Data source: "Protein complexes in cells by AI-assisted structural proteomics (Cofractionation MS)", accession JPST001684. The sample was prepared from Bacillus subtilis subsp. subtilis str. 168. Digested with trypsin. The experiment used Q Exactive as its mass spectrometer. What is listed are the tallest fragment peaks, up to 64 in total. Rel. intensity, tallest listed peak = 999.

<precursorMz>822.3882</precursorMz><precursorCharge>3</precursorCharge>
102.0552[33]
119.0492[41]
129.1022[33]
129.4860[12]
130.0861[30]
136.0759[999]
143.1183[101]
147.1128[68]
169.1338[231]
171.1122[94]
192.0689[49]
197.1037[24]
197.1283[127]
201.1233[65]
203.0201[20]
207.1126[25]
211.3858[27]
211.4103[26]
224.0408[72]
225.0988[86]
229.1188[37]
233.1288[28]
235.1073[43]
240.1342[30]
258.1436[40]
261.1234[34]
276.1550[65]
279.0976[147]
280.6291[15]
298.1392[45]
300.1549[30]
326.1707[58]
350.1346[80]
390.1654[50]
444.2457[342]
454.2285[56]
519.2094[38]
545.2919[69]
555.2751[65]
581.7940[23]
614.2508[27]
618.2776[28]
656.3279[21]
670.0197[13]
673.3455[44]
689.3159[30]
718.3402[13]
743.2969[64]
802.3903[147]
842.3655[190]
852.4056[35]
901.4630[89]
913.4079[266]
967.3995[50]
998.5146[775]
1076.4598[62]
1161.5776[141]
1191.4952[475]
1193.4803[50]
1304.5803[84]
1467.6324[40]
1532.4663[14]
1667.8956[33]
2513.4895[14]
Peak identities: immonium E = 102.0552; y1-18 = 129.1022; y1-17 = 130.0861; immonium Y = 136.0759; int. VA-28 = 143.1183; y1 = 147.1128; int. PV-28 = 169.1338; int. VA = 171.1122; a2 = 197.1037; int. PV = 197.1283; int. EV-28 = 201.1233; int. AY-28 = 207.1126; b2 = 225.0988; int. EV = 229.1188; int. PY-28 = 233.1288; int. AY = 235.1073; y2-18 = 258.1436; int. PY = 261.1234; y2 = 276.1550; int. YD = 279.0976; int. PAE = 298.1392; int. EVA = 300.1549; int. PVE = 326.1707; int. AYD = 350.1346; int. PYE = 390.1654; y4 = 444.2457; int. PVEQ = 454.2285; int. PYEE = 519.2094; y5 = 545.2919; int. PVEQT = 555.2751; b5 = 614.2508; int. PYEEV = 618.2776; y6-17 = 656.3279; y6 = 673.3455; int. PYEEVA = 689.3159; b6 = 743.2969; y7 = 802.3903; b7 = 842.3655; y8 = 901.4630; b8 = 913.4079; y9 = 998.5146; b9 = 1076.4598; y10 = 1161.5776; b10 = 1191.4952; b11 = 1304.5803; b12 = 1467.6324
Peptide candidates: {"SHPYEEVAYDIYPVEQTPAEK": "99%"}
Chemical formula: C112H161N25O38; Intensity explained: 91%; Bond coverage: 16 of 20; Protein match: GTP cyclohydrolase 1 type 2 homolog (yqfO, P54472); Location: 223-243; Neutral mass: 2464.143 Da